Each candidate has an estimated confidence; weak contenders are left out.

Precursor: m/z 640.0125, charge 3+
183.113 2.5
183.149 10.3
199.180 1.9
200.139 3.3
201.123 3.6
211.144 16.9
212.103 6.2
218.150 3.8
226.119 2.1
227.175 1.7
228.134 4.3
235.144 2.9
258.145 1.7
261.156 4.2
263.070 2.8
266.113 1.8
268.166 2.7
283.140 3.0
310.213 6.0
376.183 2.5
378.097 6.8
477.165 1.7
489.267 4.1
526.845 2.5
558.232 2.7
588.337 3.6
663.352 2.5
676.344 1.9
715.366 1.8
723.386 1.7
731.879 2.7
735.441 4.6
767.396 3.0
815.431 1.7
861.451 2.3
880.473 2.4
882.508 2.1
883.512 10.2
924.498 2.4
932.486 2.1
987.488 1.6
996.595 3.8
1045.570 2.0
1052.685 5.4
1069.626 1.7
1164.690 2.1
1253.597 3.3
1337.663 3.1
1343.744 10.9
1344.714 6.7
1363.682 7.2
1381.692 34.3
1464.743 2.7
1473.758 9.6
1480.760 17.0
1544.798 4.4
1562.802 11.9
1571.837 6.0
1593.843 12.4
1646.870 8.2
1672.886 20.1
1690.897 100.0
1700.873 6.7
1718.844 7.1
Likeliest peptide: unidentified

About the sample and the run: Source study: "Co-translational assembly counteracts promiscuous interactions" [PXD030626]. The biological material was derived from Saccharomyces cerevisiae. The sample: material: affinity pull-down eluate. For digestion, trypsin was used. Spectrometer: Orbitrap Fusion Lumos. The peak lists were processed by MaxQuant, which moves fragments of known charge to their 1+ m/z.